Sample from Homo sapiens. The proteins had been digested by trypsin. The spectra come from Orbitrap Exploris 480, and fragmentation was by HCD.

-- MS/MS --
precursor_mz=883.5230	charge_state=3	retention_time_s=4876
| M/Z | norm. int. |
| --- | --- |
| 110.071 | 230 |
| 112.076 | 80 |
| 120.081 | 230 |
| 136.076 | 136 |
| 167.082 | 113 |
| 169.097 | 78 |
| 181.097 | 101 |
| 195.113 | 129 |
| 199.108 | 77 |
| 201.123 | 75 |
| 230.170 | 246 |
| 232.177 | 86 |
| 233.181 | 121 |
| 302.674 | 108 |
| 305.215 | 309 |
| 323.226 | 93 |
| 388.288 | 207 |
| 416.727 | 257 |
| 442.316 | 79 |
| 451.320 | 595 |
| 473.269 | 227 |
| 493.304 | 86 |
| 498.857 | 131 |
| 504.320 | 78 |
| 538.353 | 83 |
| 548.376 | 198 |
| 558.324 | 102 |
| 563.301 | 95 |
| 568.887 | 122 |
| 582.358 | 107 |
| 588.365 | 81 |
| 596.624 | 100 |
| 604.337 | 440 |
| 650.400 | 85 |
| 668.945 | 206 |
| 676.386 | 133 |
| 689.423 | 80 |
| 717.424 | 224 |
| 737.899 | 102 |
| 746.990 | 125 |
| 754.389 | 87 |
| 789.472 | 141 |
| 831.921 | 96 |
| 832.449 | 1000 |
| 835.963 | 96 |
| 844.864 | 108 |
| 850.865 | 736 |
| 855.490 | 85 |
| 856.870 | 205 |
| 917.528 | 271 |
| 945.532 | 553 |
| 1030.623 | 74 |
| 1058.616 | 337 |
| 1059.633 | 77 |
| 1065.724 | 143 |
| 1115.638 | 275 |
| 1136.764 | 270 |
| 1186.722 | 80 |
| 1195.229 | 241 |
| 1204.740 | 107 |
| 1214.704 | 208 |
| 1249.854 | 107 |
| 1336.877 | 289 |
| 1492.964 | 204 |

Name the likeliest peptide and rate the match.
(+304.21)-GGGQLDLLGVSLAS(+79.97)LK(+304.21)K(+304.21)
Certainty: almost certain, 99%

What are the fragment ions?
451.320: y1 +K(+304.21), 442.316: y2^2 +K(+304.21), 498.857: y3^2 +L, 582.358: y4^2 +S(+79.97), 604.337: b4, 717.424: b5 +L, 832.449: b6 +D, 945.532: b7 +L, 1058.616: b8 +L, 1115.638: b9 +G, 1214.704: b10 +V, 1065.724: y4-H3PO4, 1136.764: y5-H3PO4, 568.887: y5-H3PO4^2, 1249.854: y6-H3PO4, 1336.877: y7-H3PO4, 668.945: y7-H3PO4^2, 1492.964: y9-H3PO4, 746.990: y9-H3PO4^2, 689.423: a5, 1030.623: a8, 850.865: p-H3PO4^3, 201.123: SL internal, 305.215: cleaved tag

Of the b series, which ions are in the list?
b4, b5, b6, b7, b8, b9 and b10.